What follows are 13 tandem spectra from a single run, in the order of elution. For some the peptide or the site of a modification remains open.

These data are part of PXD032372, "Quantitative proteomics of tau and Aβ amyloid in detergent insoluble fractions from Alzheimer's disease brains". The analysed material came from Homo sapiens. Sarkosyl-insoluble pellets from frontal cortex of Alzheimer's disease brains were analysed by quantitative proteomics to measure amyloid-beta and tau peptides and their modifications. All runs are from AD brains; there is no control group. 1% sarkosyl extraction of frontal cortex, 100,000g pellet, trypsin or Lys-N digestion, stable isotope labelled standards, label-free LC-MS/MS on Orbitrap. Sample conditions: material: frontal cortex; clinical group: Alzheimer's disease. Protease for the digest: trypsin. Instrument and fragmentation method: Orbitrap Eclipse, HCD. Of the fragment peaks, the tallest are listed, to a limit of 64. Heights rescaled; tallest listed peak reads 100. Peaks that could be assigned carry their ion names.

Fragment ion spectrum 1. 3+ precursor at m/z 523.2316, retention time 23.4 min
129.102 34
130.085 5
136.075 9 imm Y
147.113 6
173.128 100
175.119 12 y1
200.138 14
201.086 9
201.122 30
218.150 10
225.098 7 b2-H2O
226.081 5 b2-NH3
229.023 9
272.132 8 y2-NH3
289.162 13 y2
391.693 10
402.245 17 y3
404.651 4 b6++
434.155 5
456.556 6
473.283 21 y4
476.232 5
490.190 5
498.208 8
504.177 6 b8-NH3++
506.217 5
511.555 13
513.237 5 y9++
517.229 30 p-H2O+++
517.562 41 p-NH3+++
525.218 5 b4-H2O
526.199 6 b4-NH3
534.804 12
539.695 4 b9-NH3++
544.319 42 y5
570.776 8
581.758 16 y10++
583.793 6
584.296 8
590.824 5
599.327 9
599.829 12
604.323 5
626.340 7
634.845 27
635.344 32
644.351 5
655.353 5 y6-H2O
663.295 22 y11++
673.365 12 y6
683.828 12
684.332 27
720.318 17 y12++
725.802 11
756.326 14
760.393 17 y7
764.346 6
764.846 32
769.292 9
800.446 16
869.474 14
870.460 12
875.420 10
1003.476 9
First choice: QNYHQDSEAAINR + a sodium ion in place of a proton (+21.982 Da) (site open) (0.90)

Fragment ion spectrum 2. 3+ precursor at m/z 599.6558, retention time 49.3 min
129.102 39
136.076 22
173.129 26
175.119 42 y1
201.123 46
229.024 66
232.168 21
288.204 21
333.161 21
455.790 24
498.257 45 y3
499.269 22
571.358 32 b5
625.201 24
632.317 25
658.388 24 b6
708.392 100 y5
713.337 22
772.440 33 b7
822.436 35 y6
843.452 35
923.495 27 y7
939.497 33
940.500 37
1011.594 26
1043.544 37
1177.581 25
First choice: RSTIISNTTNPIWHR picked at isotope +1 (0.99)
Formula: C78H126N26O23

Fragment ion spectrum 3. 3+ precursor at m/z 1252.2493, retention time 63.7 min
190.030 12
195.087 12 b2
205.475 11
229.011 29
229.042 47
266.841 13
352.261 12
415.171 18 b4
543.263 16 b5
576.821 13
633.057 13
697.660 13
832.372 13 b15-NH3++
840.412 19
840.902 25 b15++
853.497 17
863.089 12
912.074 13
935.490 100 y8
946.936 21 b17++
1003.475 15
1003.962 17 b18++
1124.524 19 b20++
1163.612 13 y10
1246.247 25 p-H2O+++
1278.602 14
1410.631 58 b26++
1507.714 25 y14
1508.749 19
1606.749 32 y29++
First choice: HGGYKPSDEHKTDLN(deam)PDNLQGGDDLDPNYVLSSR (0.30) or HGGYKPSDEHKTDLNPDN(deam)LQGGDDLDPNYVLSSR (0.20)

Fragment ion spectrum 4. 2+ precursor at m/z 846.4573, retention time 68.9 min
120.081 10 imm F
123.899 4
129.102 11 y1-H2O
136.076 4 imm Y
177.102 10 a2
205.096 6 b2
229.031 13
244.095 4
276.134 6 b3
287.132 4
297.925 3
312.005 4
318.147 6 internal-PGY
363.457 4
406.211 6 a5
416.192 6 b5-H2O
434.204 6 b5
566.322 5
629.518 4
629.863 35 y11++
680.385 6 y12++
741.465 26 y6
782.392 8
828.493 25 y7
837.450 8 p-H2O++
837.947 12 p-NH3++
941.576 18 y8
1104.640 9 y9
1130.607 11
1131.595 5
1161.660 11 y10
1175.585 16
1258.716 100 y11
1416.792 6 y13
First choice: GFAGTPGYLSPEVLRK (0.99)
Formula: C78H122N20O22 | Cleavage: one end was not made by the enzyme

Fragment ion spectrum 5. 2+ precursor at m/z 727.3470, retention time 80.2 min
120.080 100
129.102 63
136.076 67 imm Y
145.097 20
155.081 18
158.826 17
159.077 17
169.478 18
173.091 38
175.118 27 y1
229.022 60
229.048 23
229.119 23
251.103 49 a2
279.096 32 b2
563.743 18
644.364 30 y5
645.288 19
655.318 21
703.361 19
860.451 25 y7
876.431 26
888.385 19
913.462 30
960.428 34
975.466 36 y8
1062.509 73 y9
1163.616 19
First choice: DYLSDSELN(deam)QLR (0.70) or DYLSDSELNQ(deam)LR (0.15)

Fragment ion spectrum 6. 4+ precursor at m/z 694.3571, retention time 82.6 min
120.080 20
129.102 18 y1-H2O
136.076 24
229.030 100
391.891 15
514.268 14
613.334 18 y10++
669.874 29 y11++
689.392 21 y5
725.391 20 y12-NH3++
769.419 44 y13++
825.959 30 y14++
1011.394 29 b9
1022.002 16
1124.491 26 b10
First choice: SNHEEEVADLLAQIQASHITVE(cam)RK (0.30) or SNHEEEVADLLAQIQASH(cam)ITVERK (0.05)

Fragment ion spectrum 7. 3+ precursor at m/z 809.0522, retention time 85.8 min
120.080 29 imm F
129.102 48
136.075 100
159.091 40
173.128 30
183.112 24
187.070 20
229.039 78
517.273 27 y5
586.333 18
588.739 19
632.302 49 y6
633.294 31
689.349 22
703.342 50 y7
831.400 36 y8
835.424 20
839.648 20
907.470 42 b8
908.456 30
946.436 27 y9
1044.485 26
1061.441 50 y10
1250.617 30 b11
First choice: KISC(cam)LSFALDDLDDQADAAEAR picked at isotope +1 (0.90)
Formula: C101H162N28O39S

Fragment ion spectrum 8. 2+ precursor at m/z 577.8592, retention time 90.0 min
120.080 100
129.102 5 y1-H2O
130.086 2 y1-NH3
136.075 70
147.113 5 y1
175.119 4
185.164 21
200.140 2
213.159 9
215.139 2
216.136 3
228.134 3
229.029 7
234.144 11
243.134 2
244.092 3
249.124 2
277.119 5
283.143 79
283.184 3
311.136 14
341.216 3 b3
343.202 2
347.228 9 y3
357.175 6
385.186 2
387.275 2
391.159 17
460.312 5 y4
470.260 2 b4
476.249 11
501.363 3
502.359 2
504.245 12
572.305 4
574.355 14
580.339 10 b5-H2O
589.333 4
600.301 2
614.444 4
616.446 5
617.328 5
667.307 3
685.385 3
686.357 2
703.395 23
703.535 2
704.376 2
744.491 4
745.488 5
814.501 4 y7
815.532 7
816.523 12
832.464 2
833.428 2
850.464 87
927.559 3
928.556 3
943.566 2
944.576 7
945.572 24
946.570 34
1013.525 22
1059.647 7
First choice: LLNQ(deam)KPLSLK (0.70)

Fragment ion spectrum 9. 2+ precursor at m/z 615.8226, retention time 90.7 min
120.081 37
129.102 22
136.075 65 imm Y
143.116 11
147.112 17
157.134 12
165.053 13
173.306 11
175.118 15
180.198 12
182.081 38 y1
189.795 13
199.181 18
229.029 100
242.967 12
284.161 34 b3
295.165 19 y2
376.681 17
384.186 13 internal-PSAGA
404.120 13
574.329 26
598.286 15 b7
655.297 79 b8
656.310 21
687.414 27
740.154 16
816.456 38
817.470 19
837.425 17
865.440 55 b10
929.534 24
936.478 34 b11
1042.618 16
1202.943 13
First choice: VPSAGADGPLALY (0.99)
Formula: C56H87N13O18 | Cleavage: one end was not made by the enzyme

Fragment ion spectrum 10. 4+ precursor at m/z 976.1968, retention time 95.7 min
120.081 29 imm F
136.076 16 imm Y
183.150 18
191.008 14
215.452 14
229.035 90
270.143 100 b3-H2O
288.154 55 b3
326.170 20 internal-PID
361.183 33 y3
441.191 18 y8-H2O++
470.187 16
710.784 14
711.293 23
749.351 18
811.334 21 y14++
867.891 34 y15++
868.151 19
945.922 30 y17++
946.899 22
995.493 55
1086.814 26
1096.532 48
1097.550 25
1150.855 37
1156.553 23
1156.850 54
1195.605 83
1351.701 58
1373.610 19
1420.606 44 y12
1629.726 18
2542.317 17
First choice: SSLFPIDDGLLDDGHSDQVGVLNSPTC(cam)YSAHQN(deam)GER (0.60)

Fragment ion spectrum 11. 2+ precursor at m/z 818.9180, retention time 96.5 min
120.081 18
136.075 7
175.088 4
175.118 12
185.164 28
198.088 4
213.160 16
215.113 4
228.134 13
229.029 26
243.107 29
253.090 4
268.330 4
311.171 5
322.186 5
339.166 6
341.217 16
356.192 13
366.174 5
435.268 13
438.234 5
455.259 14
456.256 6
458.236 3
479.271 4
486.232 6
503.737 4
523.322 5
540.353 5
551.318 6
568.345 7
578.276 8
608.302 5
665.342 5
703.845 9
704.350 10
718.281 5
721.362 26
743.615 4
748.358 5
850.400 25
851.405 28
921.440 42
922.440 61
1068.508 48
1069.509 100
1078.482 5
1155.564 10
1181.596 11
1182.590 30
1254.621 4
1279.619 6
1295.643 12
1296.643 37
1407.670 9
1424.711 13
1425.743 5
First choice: no peptide assigned

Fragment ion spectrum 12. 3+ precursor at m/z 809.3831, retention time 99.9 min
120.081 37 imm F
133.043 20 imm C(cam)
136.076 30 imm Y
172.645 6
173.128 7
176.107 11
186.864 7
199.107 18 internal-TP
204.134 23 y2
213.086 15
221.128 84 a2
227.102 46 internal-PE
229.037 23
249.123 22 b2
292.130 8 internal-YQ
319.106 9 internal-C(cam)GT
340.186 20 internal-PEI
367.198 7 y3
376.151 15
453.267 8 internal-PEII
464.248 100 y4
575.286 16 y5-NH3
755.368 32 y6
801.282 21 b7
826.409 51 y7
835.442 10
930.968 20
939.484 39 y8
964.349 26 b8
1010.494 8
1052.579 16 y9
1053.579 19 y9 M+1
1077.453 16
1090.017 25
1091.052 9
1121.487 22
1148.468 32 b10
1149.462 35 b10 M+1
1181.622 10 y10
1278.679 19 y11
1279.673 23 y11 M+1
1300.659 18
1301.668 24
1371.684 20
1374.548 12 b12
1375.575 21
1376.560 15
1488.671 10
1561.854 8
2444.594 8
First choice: TFC(cam)GTPDYIAPEIIAYQPYGK, carrying a sodium ion in place of a proton (+21.982 Da) at an undetermined site (0.90)

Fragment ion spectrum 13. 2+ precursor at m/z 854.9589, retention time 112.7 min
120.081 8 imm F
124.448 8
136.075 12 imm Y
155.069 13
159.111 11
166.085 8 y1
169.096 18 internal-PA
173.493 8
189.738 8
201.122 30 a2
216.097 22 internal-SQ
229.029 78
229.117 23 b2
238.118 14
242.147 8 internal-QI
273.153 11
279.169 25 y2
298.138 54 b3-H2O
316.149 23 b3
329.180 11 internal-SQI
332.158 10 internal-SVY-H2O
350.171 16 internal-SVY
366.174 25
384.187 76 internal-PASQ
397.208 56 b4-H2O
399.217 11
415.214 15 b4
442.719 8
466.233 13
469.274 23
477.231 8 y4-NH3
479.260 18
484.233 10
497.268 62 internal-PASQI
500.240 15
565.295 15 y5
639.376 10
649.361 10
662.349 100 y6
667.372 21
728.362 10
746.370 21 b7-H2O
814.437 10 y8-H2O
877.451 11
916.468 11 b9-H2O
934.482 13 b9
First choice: DISVYSVLGLPASQIF (0.99)
Formula: C80H125N17O24 | Cleavage: one end was not made by the enzyme